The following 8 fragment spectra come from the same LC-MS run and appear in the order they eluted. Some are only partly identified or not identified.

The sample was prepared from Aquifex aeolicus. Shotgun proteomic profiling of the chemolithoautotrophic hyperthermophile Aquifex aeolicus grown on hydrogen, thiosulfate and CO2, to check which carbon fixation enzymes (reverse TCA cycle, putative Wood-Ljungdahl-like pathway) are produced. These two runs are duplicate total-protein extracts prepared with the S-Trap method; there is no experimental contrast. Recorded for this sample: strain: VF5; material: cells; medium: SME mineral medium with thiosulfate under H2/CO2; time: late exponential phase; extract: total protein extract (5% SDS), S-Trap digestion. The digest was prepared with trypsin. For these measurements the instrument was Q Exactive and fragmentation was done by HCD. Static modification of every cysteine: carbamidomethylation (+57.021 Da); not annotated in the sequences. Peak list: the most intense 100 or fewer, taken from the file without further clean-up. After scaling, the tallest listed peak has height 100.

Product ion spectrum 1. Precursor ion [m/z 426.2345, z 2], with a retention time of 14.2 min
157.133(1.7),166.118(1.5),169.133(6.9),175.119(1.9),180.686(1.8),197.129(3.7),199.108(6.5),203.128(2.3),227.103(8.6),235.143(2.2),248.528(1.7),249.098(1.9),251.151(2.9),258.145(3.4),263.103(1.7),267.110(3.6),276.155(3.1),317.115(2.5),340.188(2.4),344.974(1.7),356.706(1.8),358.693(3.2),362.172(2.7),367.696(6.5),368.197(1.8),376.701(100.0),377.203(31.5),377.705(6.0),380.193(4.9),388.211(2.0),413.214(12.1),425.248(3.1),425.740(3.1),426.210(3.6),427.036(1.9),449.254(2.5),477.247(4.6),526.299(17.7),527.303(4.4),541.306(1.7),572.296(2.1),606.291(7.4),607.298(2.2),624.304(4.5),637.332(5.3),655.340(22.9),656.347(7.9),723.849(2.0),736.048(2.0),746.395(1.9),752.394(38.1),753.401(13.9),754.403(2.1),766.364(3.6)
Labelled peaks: 276.16 is y2 +EK, 413.21 is y3 +H, 526.30 is y4 +I, 655.34 is y5 +E, 752.39 is y6 +P, 376.70 is y6^2, 197.13 is b2 +VP, 258.15 is y2-18, 637.33 is y5-18, 367.70 is y6-18^2, 169.13 is a2, 199.11 is internal PE-28, 227.10 is internal PE, 249.10 is internal HE-18, 251.15 is internal IH, 267.11 is internal HE, 340.19 is internal PEI, 380.19 is internal EIH, 477.25 is internal PEIH, 606.29 is internal PEIHE, 368.20 is y6-18^2 iso1, 377.20 is y6^2 iso1, 377.71 is y6^2 iso2, 527.30 is y4 iso1, 607.30 is internal PEIHE iso1, 656.35 is y5 iso1, 753.40 is y6 iso1, 754.40 is y6 iso2
Candidate sequences:
- VPEIHEK (99%)
Chemical formula: C38H62N10O12

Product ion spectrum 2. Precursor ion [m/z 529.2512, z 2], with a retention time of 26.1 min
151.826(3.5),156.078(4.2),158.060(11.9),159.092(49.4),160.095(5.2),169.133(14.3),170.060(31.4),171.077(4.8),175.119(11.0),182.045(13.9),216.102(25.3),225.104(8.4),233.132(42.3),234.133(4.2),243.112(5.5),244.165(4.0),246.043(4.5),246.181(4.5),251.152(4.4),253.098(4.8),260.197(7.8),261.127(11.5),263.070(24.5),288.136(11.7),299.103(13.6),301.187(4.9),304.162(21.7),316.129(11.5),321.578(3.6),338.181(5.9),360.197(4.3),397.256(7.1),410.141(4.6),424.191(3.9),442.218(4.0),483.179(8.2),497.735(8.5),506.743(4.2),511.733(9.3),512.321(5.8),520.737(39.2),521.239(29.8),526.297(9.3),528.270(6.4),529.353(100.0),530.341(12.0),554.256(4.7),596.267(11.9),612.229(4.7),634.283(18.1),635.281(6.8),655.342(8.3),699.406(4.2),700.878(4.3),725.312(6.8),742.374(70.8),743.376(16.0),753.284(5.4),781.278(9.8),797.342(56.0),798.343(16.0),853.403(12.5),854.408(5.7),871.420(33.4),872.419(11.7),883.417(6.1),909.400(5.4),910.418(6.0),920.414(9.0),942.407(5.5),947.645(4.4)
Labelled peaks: 260.20 is y2 +LK, 397.26 is y3 +H, 526.30 is y4 +E, 655.34 is y5 +E, 742.37 is y6 +S, 871.42 is y7 +E, 316.13 is b2 +WE, 853.40 is y7-18, 288.14 is a2, 520.74 is parent-17^2, 159.09 is W immonium, 160.10 is W immonium iso1, 521.24 is parent-17^2 iso1, 743.38 is y6 iso1, 854.41 is y7-18 iso1, 872.42 is y7 iso1
Candidate sequences:
- WESEEHLK (99%)
Chemical formula: C47H68N12O16

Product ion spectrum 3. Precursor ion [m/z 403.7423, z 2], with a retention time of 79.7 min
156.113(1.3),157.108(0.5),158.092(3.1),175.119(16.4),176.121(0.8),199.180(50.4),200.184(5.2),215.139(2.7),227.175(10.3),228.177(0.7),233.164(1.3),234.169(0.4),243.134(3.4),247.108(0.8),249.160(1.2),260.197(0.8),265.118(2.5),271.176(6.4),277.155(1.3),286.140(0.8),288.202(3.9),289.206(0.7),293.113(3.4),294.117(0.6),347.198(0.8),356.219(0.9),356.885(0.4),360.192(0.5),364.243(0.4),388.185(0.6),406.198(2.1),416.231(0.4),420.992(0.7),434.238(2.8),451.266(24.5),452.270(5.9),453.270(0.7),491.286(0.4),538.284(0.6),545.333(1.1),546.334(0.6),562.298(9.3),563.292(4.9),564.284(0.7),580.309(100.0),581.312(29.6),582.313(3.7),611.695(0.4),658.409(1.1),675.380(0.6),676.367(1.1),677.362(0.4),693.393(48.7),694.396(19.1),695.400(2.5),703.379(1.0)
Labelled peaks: 580.31 is y5, 693.39 is y6 +L, 347.20 is y6^2, 227.18 is b2 +IL, 563.29 is y5-17, 676.37 is y6-17, 199.18 is a2, 200.18 is a2 iso1, 228.18 is b2 iso1, 581.31 is y5 iso1, 582.31 is y5 iso2, 694.40 is y6 iso1, 695.40 is y6 iso2
Candidate sequences:
- ILVYNGK (75%)

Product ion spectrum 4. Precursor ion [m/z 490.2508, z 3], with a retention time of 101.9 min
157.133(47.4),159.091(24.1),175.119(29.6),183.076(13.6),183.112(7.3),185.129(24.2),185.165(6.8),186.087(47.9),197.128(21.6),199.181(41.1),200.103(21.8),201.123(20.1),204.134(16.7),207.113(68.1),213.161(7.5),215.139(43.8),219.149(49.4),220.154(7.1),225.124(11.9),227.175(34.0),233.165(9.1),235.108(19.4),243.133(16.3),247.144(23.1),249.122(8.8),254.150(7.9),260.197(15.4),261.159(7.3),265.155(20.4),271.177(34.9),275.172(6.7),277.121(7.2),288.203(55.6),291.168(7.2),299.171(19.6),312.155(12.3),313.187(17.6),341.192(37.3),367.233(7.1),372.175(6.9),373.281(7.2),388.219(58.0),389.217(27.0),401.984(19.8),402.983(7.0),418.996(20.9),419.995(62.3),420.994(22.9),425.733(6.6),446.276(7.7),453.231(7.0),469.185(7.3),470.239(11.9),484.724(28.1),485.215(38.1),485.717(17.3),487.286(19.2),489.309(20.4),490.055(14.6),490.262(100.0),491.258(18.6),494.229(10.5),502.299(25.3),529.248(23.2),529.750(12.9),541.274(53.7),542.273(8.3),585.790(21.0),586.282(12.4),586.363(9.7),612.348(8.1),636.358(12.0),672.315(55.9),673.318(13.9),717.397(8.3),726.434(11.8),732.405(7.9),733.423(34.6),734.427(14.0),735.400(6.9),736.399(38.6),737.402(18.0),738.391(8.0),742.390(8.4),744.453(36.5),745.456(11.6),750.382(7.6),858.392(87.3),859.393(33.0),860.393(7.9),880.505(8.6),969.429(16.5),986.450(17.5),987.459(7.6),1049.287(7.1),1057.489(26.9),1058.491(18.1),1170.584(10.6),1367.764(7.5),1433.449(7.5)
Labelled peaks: 204.13 is y2 +GK, 341.19 is y3 +H, 470.24 is y4 +E, 541.27 is y5 +A, 672.32 is y6 +M, 858.39 is y7 +W, 986.45 is y8 +Q, 1057.49 is y9 +A, 529.25 is y9^2, 585.79 is y10^2 +L, 186.09 is b3 +GGA, 299.17 is b4 +I, 969.43 is y8-17, 484.72 is y8-18^2, 485.22 is y8-17^2, 271.18 is a4, 313.19 is internal LAQ, 469.19 is internal MAEH, 159.09 is W immonium, 485.72 is y8-17^2 iso1, 529.75 is y9^2 iso1, 542.27 is y5 iso1, 673.32 is y6 iso1, 859.39 is y7 iso1, 860.39 is y7 iso2, 987.46 is y8 iso1, 1058.49 is y9 iso1
Candidate sequences:
- GGAILAQWMAEHGK (99%)
Chemical formula: C65H101N19O18S

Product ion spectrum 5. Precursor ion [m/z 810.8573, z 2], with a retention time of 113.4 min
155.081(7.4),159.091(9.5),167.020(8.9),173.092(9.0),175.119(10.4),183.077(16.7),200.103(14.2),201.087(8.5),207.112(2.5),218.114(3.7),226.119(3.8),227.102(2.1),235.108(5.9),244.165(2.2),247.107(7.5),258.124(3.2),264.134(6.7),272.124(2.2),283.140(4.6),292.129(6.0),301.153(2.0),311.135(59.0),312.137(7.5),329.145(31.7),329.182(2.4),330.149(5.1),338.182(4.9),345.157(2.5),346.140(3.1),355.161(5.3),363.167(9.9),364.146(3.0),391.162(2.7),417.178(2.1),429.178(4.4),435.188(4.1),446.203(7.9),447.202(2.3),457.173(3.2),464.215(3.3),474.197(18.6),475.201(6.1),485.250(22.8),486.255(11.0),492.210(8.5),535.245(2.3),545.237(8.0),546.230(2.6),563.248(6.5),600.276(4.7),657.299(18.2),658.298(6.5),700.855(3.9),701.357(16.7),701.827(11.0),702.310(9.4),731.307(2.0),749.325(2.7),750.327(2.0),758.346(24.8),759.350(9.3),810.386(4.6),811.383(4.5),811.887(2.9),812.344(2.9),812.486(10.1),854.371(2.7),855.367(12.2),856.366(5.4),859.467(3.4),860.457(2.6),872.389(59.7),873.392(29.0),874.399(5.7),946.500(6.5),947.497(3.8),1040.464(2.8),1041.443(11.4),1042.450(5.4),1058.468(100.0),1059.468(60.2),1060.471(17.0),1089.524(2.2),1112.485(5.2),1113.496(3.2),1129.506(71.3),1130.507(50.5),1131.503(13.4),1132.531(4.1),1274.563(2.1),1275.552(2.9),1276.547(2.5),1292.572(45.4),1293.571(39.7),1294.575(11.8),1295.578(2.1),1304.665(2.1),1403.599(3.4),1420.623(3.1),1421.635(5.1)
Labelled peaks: 175.12 is y1 +R, 338.18 is y2 +Y, 485.25 is y3 +F, 600.28 is y4 +D, 657.30 is y5 +G, 758.35 is y6 +T, 872.39 is y7 +N, 1058.47 is y8 +W, 1129.51 is y9 +A, 1292.57 is y10 +Y, 1420.62 is y11 +Q, 201.09 is b2 +EA, 329.15 is b3 +Q, 492.21 is b4 +Y, 563.25 is b5 +A, 749.33 is b6 +W, 854.37 is y7-18, 855.37 is y7-17, 1040.46 is y8-18, 1041.44 is y8-17, 1112.49 is y9-17, 1274.56 is y10-18, 1275.55 is y10-17, 1403.60 is y11-17, 702.31 is y11-17^2, 183.08 is b2-18, 311.14 is b3-18, 474.20 is b4-18, 545.24 is b5-18, 731.31 is b6-18, 173.09 is a2, 301.15 is a3, 464.22 is a4, 200.10 is internal AQ, 207.11 is internal YA-28, 235.11 is internal YA, 258.12 is internal AW, 264.13 is internal QY-28, 292.13 is internal QY, 363.17 is internal AQY, 159.09 is W immonium, 312.14 is b3-18 iso1, 330.15 is b3 iso1, 475.20 is b4-18 iso1, 486.26 is y3 iso1, 658.30 is y5 iso1, 750.33 is b6 iso1, 759.35 is y6 iso1, 856.37 is y7-17 iso1, 873.39 is y7 iso1, 874.40 is y7 iso2, 1042.45 is y8-17 iso1, 1059.47 is y8 iso1, 1060.47 is y8 iso2, 1113.50 is y9-17 iso1, 1130.51 is y9 iso1, 1131.50 is y9 iso2, 1276.55 is y10-17 iso1, 1293.57 is y10 iso1, 1294.58 is y10 iso2, 1295.58 is y10 iso3, 1421.64 is y11 iso1
Candidate sequences:
- EAQYAWNTGDFYR (99%)
Chemical formula: C74H97N19O23

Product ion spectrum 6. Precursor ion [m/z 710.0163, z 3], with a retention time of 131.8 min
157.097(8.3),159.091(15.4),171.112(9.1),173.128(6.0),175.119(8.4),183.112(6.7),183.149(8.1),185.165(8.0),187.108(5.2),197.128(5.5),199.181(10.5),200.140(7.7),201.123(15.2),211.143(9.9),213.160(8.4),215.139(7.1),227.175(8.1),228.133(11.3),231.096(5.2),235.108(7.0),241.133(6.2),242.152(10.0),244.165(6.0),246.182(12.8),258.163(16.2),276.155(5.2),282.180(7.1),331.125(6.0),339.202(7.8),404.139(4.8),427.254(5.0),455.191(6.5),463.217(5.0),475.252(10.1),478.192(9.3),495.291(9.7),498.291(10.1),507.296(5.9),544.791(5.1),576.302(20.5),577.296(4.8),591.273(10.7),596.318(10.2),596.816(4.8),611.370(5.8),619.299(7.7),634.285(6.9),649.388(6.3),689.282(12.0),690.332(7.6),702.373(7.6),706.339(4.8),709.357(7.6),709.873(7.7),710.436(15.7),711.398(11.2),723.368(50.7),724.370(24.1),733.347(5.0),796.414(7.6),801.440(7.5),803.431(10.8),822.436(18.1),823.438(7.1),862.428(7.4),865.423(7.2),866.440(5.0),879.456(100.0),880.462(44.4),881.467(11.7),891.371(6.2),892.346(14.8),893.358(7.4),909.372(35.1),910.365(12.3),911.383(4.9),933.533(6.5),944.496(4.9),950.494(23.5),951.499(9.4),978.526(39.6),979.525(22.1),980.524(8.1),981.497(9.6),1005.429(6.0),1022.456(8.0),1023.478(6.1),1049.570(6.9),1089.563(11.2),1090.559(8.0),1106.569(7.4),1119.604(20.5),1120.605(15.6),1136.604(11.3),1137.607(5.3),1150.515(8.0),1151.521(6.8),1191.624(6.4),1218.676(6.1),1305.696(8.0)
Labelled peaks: 246.18 is y2 +VK, 475.25 is y4 +ND, 576.30 is y5 +T, 723.37 is y6 +F, 822.44 is y7 +V, 879.46 is y8 +G, 978.53 is y9 +V, 1106.57 is y10 +Q, 689.28 is b6, 909.37 is b8 +YG, 1022.46 is b9 +L, 1150.52 is b10 +Q, 706.34 is y6-17, 862.43 is y8-17, 1089.56 is y10-17, 544.79 is y10-18^2, 891.37 is b8-18, 892.35 is b8-17, 1005.43 is b9-17, 258.16 is a2, 157.10 is internal VG, 171.11 is internal GL, 200.14 is internal QV-28, 228.13 is internal QV, 242.15 is internal LQ, 331.13 is internal TND, 404.14 is internal NSSD, 478.19 is internal FTND, 159.09 is W immonium, 724.37 is y6 iso1, 823.44 is y7 iso1, 880.46 is y8 iso1, 881.47 is y8 iso2, 979.53 is y9 iso1, 980.52 is y9 iso2, 1090.56 is y10-17 iso1, 1151.52 is b10 iso1
Candidate sequences:
- WVNSSDYGLQVGVFTNDVK (99%)
Chemical formula: C96H142N24O31

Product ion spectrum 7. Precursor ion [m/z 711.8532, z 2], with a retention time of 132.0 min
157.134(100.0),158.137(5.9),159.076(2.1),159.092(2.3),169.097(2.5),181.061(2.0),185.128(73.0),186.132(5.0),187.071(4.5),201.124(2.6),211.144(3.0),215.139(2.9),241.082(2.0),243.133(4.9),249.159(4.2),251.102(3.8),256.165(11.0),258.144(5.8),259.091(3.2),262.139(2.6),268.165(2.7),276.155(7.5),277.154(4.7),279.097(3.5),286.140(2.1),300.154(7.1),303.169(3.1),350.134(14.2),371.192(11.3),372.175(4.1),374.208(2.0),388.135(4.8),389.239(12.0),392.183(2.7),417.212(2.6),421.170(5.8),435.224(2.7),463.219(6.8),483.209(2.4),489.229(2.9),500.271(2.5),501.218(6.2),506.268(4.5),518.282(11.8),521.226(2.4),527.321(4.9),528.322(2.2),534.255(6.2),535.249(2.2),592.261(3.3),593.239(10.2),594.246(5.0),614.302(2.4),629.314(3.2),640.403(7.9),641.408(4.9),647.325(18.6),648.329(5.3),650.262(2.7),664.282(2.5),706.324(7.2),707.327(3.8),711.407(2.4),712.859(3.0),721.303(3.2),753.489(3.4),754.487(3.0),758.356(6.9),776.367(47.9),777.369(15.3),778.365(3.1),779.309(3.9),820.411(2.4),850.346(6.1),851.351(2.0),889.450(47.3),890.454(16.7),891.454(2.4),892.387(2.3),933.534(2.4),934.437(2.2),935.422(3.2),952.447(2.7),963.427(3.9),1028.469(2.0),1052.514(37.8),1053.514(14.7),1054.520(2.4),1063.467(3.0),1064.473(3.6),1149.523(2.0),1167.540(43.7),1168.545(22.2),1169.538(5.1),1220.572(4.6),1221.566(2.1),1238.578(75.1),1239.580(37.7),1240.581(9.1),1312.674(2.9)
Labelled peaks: 276.16 is y2 +EK, 389.24 is y3 +L, 518.28 is y4 +E, 647.33 is y5 +E, 889.45 is y7 +LE, 1052.51 is y8 +Y, 1167.54 is y9 +D, 1238.58 is y10 +A, 185.13 is b2 +AL, 256.17 is b3 +A, 371.19 is b4 +D, 534.26 is b5 +Y, 258.14 is y2-18, 500.27 is y4-18, 629.31 is y5-18, 758.36 is y6-18, 1149.52 is y9-18, 1220.57 is y10-18, 157.13 is a2, 159.08 is internal AD-28, 187.07 is internal AD, 215.14 is internal LE-28, 241.08 is internal EE-18, 243.13 is internal LE, 249.16 is internal YL-28, 251.10 is internal DY-28, 259.09 is internal EE, 277.15 is internal YL, 279.10 is internal DY, 300.15 is internal LAD, 350.13 is internal ADY, 372.18 is internal LEE, 388.14 is internal EEE, 392.18 is internal DYL, 463.22 is internal LADY, 501.22 is internal LEEE, 521.23 is internal DYLE, 158.14 is a2 iso1, 186.13 is b2 iso1, 648.33 is y5 iso1, 890.45 is y7 iso1, 891.45 is y7 iso2, 1053.51 is y8 iso1, 1054.52 is y8 iso2, 1168.55 is y9 iso1, 1221.57 is y10-18 iso1, 1239.58 is y10 iso1, 1240.58 is y10 iso2
Candidate sequences:
- ALADYLEEELEK (99%)
Chemical formula: C63H99N13O24

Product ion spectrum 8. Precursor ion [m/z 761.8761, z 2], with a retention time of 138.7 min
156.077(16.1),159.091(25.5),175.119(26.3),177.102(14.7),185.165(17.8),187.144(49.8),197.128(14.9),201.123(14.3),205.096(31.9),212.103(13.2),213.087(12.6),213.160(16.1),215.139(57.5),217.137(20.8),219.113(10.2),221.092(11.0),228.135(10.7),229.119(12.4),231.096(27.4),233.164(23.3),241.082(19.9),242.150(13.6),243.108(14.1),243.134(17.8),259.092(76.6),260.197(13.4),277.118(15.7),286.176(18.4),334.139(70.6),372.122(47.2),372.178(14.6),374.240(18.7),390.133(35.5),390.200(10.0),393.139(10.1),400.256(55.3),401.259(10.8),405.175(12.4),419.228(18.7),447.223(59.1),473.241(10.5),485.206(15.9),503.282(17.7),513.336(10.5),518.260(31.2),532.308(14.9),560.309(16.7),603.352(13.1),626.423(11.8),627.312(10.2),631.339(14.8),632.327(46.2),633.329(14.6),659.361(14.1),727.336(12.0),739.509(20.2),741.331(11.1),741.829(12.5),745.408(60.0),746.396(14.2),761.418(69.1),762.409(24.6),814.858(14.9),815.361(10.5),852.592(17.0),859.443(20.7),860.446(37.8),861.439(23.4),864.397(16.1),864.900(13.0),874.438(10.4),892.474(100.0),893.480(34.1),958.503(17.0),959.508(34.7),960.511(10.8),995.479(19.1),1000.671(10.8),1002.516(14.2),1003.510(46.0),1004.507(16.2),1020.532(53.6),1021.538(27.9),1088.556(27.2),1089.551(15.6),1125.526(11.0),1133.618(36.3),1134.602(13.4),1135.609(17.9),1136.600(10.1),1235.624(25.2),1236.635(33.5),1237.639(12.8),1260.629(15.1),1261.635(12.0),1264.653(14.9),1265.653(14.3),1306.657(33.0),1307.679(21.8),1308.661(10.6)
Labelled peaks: 260.20 is y2 +LK, 374.24 is y3 +N, 503.28 is y4 +E, 632.33 is y5 +E, 745.41 is y6 +I, 892.47 is y7 +F, 1020.53 is y8 +Q, 1133.62 is y9 +L, 1264.65 is y10 +M, 259.09 is b2 +EE, 390.13 is b3 +M, 1002.52 is y8-18, 1003.51 is y8-17, 241.08 is b2-18, 372.12 is b3-18, 485.21 is b4-18, 231.10 is a2, 372.18 is internal IEE, 390.20 is internal FIE, 518.26 is internal QFIE, 633.33 is y5 iso1, 893.48 is y7 iso1, 1004.51 is y8-17 iso1, 1021.54 is y8 iso1, 1265.65 is y10 iso1
Candidate sequences:
- EEMLQFIEENLK (99%)
Chemical formula: C67H107N15O23S
Probably co-isolated: TLAFEVAEQLGWR/2 at m/z 760.40, with 175.12 is y1, 215.14 is b2, 286.18 is b3, 659.36 is y5, 859.44 is y7, 861.44 is b8, 958.50 is y8